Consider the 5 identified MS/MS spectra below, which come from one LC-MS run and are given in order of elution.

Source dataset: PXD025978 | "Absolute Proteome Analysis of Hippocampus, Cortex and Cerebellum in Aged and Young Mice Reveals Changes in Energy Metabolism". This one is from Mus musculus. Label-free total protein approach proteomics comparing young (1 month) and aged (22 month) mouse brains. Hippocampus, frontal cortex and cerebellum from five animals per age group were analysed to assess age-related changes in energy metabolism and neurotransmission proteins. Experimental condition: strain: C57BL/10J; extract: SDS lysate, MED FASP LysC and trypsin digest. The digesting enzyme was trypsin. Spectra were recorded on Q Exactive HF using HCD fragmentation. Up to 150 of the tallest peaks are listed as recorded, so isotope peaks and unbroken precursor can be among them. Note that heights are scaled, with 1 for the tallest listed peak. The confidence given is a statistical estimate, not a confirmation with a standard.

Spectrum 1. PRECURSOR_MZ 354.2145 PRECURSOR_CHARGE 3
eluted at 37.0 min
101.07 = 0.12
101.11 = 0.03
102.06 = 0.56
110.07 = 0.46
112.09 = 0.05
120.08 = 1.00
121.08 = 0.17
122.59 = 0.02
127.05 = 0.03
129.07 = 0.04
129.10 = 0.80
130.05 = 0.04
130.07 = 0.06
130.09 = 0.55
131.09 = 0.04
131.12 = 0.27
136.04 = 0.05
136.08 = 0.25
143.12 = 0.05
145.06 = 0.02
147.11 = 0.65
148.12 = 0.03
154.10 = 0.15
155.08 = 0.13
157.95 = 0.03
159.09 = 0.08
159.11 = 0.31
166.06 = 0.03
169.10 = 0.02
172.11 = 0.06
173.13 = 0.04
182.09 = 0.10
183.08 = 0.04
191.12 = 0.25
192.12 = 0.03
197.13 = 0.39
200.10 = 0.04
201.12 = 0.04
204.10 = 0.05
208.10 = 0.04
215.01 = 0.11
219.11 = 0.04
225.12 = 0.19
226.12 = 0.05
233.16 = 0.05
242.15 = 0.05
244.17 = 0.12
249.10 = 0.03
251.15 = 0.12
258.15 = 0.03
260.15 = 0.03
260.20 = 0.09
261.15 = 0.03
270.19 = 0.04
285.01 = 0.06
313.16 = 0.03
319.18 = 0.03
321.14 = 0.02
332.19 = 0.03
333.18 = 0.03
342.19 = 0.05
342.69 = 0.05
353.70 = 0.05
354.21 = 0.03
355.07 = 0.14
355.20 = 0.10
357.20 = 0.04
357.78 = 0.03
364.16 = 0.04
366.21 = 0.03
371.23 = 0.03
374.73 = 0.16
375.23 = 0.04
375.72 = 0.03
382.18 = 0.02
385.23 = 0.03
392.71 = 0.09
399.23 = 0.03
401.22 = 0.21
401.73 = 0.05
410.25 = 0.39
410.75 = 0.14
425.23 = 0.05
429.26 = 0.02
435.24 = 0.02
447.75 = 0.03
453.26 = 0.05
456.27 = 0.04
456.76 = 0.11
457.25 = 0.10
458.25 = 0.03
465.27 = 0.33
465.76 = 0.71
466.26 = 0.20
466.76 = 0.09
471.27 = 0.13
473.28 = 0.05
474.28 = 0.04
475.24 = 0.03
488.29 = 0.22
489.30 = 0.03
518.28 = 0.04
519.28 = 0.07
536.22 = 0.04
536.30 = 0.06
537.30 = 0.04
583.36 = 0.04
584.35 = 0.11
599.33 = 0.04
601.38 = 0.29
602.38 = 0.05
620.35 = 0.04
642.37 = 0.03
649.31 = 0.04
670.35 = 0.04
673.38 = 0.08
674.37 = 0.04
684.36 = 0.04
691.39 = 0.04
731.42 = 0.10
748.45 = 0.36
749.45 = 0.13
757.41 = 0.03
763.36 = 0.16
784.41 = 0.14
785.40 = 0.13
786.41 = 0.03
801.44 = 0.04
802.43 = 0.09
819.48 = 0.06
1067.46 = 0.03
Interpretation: IQAFIRANK
Chance of being right: 99%
Mods: none
Calculated monoisotopic mass: 1059.6189 Da
Cleavages seen: 7 of 8
Protein: Ras GTPase-activating-like protein IQGAP1 (Iqgap1, Q9JKF1)
Order taken from the database: I1-Q2
Identified fragments: 101.07 [Imm-Q] | 101.11 [Imm-K] | 112.09 [Imm-R-NH3] | 120.08 [Imm-F] | 121.08 [Imm-F isotope] | 129.10 [y(1)-H2O] | 130.09 [y(1)-NH3] | 131.09 [y(1)-NH3 isotope] | 147.11 [y(1)] | 148.12 [y(1) isotope] | 225.12 [b(2)-NH3] | 242.15 [b(2)] | 261.15 [y(2)] | 332.19 [y(3)] | 342.19 [int. RAN] | 366.21 [y(6)-NH3++] | 374.73 [y(6)++] | 375.23 [y(6)++ isotope] | 410.25 [y(7)++] | 410.75 [y(7)++ isotope] | 465.76 [y(8)-NH3++] | 466.26 [y(8)-NH3++ isotope] | 466.76 [y(8)-NH3++ 2nd isotope] | 471.27 [y(4)-NH3] | 488.29 [y(4)] | 489.30 [y(4) isotope] | 584.35 [y(5)-NH3] | 601.38 [y(5)] | 602.38 [y(5) isotope] | 731.42 [y(6)-NH3] | 748.45 [y(6)] | 749.45 [y(6) isotope] | 819.48 [y(7)]

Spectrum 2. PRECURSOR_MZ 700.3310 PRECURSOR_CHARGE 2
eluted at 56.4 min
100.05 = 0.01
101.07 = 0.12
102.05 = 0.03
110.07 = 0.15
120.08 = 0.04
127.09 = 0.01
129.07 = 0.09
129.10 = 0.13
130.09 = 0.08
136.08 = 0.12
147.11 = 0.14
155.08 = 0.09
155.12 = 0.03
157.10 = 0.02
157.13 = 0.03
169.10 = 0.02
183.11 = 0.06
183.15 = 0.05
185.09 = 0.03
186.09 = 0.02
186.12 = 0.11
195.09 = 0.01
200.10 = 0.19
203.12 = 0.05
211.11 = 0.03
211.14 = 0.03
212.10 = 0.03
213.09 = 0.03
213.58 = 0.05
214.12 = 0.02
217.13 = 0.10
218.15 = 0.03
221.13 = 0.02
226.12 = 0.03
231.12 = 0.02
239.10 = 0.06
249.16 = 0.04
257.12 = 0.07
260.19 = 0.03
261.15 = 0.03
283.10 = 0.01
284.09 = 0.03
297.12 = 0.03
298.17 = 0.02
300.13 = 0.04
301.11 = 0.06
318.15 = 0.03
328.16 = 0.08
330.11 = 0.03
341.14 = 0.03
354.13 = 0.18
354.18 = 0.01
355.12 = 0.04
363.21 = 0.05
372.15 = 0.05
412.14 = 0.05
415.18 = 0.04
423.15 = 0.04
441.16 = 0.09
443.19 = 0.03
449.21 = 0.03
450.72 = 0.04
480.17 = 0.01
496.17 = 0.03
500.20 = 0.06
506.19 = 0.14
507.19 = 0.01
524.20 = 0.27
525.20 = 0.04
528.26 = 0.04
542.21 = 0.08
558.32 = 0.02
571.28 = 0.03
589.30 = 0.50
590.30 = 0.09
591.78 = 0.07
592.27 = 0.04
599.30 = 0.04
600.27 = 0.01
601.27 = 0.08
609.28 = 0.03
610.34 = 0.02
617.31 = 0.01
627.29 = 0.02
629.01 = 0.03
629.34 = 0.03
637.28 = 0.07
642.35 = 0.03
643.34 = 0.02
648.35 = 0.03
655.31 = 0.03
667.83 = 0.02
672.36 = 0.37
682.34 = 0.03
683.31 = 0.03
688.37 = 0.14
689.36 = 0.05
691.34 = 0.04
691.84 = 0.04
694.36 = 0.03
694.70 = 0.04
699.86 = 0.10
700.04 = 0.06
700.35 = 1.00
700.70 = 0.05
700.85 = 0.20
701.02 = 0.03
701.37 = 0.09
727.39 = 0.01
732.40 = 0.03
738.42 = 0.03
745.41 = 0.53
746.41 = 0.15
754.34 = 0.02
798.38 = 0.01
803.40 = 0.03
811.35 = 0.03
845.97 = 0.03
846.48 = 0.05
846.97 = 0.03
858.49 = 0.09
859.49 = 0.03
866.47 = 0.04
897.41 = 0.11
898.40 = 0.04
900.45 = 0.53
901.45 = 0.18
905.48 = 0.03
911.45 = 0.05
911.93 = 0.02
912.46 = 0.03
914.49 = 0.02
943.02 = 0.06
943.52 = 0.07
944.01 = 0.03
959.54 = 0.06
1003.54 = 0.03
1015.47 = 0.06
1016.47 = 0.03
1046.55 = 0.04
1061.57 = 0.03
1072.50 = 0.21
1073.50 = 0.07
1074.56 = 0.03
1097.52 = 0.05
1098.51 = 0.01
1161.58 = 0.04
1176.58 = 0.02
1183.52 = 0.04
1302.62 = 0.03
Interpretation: AGAQGDPDVPECLK
Chance of being right: 99%
Mods: none
Calculated monoisotopic mass: 1398.6449 Da
Cleavages seen: 11 of 13
Protein: E3 ubiquitin-protein ligase UBR4 (Ubr4, A2AN08)
Order taken from the database: A1-G2, P10-E11
Identified fragments: 101.07 [a(2)] | 102.05 [Imm-E] | 129.07 [b(2)] | 129.10 [y(1)-H2O] | 130.09 [y(1)-NH3] | 147.11 [y(1)] | 200.10 [b(3)] | 257.12 [int. GAQ] | 260.19 [y(2)] | 301.11 [int. QGD] | 328.16 [b(4)] | 363.21 [y(3)] | 372.15 [int. AQGD] | 450.72 [y(8)++] | 589.30 [y(5)] | 590.30 [y(5) isotope] | 591.78 [y(11)-H2O++] | 592.27 [y(11)-NH3++] | 627.29 [y(12)-H2O++] | 688.37 [y(6)] | 803.40 [y(7)] | 811.35 [b(9)] | 900.45 [y(8)] | 901.45 [y(8) isotope] | 1015.47 [y(9)] | 1072.50 [y(10)] | 1073.50 [y(10) isotope]

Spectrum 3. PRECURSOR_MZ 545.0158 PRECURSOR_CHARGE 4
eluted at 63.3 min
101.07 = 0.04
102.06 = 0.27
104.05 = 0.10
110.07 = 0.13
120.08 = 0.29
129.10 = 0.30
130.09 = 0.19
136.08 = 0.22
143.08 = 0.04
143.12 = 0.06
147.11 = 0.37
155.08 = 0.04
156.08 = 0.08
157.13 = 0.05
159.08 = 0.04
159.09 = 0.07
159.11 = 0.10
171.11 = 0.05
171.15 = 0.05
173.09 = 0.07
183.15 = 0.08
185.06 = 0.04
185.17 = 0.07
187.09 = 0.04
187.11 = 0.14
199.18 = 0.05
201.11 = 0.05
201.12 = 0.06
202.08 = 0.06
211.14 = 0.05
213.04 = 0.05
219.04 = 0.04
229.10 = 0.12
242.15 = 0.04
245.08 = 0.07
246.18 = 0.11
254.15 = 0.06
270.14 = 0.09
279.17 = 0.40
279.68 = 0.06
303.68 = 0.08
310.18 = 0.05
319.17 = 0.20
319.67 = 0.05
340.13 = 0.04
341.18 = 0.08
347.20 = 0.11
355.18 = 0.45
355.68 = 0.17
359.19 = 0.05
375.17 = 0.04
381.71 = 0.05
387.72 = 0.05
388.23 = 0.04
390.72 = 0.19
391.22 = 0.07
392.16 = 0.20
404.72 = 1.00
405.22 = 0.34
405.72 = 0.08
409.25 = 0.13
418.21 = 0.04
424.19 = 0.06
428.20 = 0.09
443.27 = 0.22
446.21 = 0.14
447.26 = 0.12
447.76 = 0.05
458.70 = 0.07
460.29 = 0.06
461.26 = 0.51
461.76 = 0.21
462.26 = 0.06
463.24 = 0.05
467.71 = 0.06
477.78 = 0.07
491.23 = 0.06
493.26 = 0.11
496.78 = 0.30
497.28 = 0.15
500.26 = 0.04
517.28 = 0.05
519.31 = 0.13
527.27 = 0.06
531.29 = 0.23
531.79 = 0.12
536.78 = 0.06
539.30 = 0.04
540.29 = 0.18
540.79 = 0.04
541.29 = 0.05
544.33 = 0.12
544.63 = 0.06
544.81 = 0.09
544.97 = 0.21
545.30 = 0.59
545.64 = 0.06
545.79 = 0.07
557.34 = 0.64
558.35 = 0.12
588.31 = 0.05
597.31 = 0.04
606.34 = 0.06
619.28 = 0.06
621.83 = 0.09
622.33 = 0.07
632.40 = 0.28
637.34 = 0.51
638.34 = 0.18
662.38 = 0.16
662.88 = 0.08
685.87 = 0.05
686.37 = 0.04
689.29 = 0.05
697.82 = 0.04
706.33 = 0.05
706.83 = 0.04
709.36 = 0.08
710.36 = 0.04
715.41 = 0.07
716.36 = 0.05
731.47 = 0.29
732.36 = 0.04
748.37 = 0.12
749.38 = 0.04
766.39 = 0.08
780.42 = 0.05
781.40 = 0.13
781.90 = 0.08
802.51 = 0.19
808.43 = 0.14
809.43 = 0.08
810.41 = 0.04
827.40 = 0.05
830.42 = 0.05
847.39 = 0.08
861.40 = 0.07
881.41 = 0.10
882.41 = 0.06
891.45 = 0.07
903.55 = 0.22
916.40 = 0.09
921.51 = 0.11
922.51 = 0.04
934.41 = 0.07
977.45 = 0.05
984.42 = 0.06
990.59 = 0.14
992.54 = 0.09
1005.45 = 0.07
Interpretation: RQAHLCVLASNCDEPMYVK
Chance of being right: 99%
Mods: none
Calculated monoisotopic mass: 2176.0228 Da
Cleavages seen: 14 of 18
Protein: Small ribosomal subunit protein eS12 (Rps12, P63323)
Order taken from the database: R1-H4, S10-N11
Identified fragments: 101.07 [Imm-Q] | 102.06 [Imm-E] | 104.05 [Imm-M] | 110.07 [Imm-H] | 129.10 [y(1)-H2O] | 130.09 [y(1)-NH3] | 136.08 [Imm-Y] | 147.11 [y(1)] | 159.08 [int. AS] | 201.11 [int. PM-CO] | 202.08 [int. SN] | 219.04 [int. CD] | 229.10 [int. PM] | 245.08 [int. DE] | 246.18 [y(2)] | 270.14 [b(7)+++] | 303.68 [b(5)++] | 319.17 [y(5)++] | 319.67 [y(5)++ isotope] | 355.18 [b(6)++] | 355.68 [b(6)++ isotope] | 392.16 [int. PMY] | 404.72 [b(7)++] | 405.22 [b(7)++ isotope] | 405.72 [b(7)++ 2nd isotope] | 409.25 [y(3)] | 461.26 [b(8)++] | 461.76 [b(8)++ isotope] | 462.26 [b(8)++ 2nd isotope] | 491.23 [int. PMYV] | 493.26 [b(4)] | 496.78 [b(9)++] | 497.28 [b(9)++ isotope] | 531.29 [b(10)-H2O++] | 531.79 [b(10)-H2O++ isotope] | 540.29 [y(4)] | 541.29 [y(4) isotope] | 588.31 [b(11)-H2O++] | 597.31 [b(11)++] | 606.34 [b(5)] | 637.34 [y(5)] | 638.34 [y(5) isotope] | 697.82 [b(13)-NH3++] | 706.33 [b(13)++] | 706.83 [b(13)++ isotope] | 709.36 [b(6)] | 710.36 [b(6) isotope] | 748.37 [y(6)-H2O] | 749.38 [y(6)-H2O isotope] | 766.39 [y(6)] | 808.43 [b(7)] | 809.43 [b(7) isotope] | 881.41 [y(7)] | 882.41 [y(7) isotope] | 921.51 [b(8)] | 922.51 [b(8) isotope] | 984.42 [y(8)] | 992.54 [b(9)]
Probable co-eluting peptide: VSTAVLSITAK, 2+, precursor 545.33. Ions: 187.11 [b(2)] | 359.19 [b(4)] | 519.31 [y(5)] | 632.40 [y(6)] | 731.47 [y(7)] | 802.51 [y(8)] | 903.55 [y(9)] | 990.59 [y(10)]

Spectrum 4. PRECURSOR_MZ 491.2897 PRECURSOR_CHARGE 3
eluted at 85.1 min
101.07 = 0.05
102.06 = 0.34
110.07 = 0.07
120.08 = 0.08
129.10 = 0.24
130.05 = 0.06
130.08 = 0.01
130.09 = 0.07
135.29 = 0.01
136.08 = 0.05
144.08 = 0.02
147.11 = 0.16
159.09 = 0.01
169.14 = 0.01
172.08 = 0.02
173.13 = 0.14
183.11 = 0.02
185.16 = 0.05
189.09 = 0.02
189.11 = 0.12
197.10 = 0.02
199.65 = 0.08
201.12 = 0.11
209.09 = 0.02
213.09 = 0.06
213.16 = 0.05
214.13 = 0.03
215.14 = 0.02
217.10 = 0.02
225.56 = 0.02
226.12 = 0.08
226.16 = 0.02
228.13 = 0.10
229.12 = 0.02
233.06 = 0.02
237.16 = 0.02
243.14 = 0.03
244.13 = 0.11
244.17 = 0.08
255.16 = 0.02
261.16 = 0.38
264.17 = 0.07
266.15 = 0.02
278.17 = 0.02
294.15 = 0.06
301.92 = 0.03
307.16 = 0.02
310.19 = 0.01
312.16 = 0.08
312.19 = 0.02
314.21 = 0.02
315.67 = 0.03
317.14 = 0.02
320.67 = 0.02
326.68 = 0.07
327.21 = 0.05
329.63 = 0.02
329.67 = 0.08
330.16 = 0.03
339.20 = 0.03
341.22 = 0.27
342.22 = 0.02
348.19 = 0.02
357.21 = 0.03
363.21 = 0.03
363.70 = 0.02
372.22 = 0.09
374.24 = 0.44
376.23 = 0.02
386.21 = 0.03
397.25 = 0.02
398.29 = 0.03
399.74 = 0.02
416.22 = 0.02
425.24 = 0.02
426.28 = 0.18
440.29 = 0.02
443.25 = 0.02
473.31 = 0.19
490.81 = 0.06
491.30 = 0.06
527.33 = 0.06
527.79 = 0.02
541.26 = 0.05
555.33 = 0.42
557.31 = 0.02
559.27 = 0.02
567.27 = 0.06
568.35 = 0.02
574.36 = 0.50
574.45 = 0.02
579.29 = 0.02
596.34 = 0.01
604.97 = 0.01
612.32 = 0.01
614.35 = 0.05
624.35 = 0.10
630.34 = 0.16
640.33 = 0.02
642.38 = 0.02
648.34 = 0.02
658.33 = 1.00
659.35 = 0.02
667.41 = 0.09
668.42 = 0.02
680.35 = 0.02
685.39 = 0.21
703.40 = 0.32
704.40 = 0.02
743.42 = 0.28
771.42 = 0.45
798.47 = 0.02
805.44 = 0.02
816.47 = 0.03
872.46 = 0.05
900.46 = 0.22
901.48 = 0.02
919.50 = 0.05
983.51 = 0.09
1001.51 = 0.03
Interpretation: TSQVYLIVQVPPK
Chance of being right: 90%
Mods: none
Calculated monoisotopic mass: 1470.8446 Da
Cleavages seen: 10 of 12
Protein: Limbic system-associated membrane protein (Lsamp, Q8BLK3)
Order taken from the database: T1-S2
Identified fragments: 101.07 [Imm-Q] | 129.10 [y(1)-H2O] | 130.09 [y(1)-NH3] | 136.08 [Imm-Y] | 147.11 [y(1)] | 189.09 [b(2)] | 226.16 [y(2)-H2O] | 244.17 [y(2)] | 317.14 [b(3)] | 341.22 [y(3)] | 342.22 [y(3) isotope] | 416.22 [b(4)] | 440.29 [y(4)] | 568.35 [y(5)] | 579.29 [b(5)] | 667.41 [y(6)] | 668.42 [y(6) isotope] | 805.44 [b(7)]
Probable co-eluting peptide: GRLVECLETVLNK, 3+, precursor 491.94. Ions: 214.13 [b(2)] | 261.16 [y(2)] | 327.21 [b(3)] | 374.24 [y(3)] | 426.28 [b(4)] | 473.31 [y(4)] | 555.33 [b(5)] | 574.36 [y(5)] | 658.33 [b(6)] | 703.40 [y(6)] | 771.42 [b(7)] | 900.46 [b(8)] | 919.50 [y(8)] | 1001.51 [b(9)]

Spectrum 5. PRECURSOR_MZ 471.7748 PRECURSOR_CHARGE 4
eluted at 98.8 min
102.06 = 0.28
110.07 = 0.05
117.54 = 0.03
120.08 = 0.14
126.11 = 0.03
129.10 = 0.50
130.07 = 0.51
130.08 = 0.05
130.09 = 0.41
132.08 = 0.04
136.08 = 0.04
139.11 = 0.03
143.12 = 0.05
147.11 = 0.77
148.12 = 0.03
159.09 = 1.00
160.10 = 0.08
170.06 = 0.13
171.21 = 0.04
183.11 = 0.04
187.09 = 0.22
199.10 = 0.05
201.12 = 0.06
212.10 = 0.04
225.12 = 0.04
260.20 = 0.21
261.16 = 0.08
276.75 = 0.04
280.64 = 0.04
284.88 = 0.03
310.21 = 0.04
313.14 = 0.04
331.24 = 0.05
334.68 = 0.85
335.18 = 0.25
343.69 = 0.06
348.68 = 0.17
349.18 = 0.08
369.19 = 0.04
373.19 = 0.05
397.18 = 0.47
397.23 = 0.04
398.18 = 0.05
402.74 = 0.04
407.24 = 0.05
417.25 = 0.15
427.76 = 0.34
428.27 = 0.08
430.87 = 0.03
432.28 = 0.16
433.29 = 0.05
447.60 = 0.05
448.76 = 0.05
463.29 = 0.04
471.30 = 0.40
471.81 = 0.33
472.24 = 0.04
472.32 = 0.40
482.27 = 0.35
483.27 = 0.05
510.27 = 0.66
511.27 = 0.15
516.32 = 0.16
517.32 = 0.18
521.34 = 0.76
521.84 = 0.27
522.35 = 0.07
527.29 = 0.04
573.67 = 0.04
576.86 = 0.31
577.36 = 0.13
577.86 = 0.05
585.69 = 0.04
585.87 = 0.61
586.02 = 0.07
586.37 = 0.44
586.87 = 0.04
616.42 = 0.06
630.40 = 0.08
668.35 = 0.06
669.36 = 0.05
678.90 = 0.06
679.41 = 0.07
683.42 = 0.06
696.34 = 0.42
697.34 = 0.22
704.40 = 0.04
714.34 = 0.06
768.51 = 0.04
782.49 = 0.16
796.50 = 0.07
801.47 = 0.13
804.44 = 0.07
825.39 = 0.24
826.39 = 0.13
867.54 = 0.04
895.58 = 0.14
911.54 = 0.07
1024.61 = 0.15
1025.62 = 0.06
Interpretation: EERLWEVQRILTALK
Chance of being right: 99%
Mods: none
Calculated monoisotopic mass: 1883.0629 Da
Cleavages seen: 7 of 14
Protein: RalA-binding protein 1 (Ralbp1, Q62172)
Order taken from the database: E1-L4, V7-L11
Identified fragments: 102.06 [a(1)] | 129.10 [y(1)-H2O] | 130.09 [y(1)-NH3] | 147.11 [y(1)] | 148.12 [y(1) isotope] | 159.09 [Imm-W] | 160.10 [Imm-W isotope] | 199.10 [b(3)-H2O++] | 260.20 [y(2)] | 331.24 [y(3)] | 348.68 [b(5)-H2O++] | 349.18 [b(5)-H2O++ isotope] | 397.18 [b(3)-H2O] | 398.18 [b(3)-H2O isotope] | 432.28 [y(4)] | 433.29 [y(4) isotope] | 463.29 [y(8)-NH3++] | 510.27 [b(4)-H2O] | 511.27 [b(4)-H2O isotope] | 521.34 [y(9)++] | 521.84 [y(9)++ isotope] | 522.35 [y(9)++ 2nd isotope] | 576.86 [y(10)-H2O++] | 585.87 [y(10)++] | 586.37 [y(10)++ isotope] | 586.87 [y(10)++ 2nd isotope] | 678.90 [y(11)++] | 679.41 [y(11)++ isotope] | 696.34 [b(5)-H2O] | 697.34 [b(5)-H2O isotope] | 804.44 [b(13)-NH3++] | 825.39 [b(6)-H2O] | 826.39 [b(6)-H2O isotope]